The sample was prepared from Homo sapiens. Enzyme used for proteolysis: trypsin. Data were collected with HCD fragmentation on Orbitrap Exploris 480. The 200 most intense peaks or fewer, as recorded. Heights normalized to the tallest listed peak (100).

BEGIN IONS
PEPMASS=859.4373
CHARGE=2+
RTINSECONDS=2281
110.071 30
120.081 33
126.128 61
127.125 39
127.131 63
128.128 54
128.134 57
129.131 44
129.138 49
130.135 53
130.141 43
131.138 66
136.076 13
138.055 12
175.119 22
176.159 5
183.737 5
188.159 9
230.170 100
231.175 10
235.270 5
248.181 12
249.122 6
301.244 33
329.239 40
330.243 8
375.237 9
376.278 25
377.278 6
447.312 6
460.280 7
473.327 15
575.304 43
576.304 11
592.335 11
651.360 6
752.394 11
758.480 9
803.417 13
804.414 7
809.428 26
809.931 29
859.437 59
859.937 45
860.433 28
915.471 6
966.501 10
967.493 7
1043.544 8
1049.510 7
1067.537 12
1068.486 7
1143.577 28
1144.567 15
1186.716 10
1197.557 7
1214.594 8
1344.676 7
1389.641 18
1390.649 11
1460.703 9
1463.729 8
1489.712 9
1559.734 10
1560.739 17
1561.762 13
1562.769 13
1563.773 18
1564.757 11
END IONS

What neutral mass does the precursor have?
Subtract 1.00728 from the m/z and multiply the result by 2: 1716.860 Da.

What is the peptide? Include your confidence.
(tmt)-VMDK(succ)YTFELSR
P(correct): 90%

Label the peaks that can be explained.
230.170: whole tag; 131.138: tag reporter; 127.131: tag reporter; 126.128: tag reporter; 859.437: precursor^2; 128.134: tag reporter; 128.128: tag reporter; 130.135: tag reporter; 129.138: tag reporter; 859.937: precursor^2 13C; 129.131: tag reporter; 575.304: b3; 130.141: tag reporter; 329.239: b1; 127.125: tag reporter; 120.081: immonium F; 301.244: a1; 860.433: precursor^2 13C2; 1143.577: y8; 175.119: y1; 1389.641: y10; 136.076: immonium Y; 803.417: b4; 1067.537: b6; 752.394: y6; 576.304: b3 13C; 1390.649: y10 13C; 231.175: whole tag 13C; 375.237: y3; 1214.594: b7; 330.243: b1 13C; 460.280: b2; 1197.557: b7-NH3; 1049.510: b6-H2O; 804.414: b4 13C; 915.471: y7; 651.360: y5; 249.122: int TF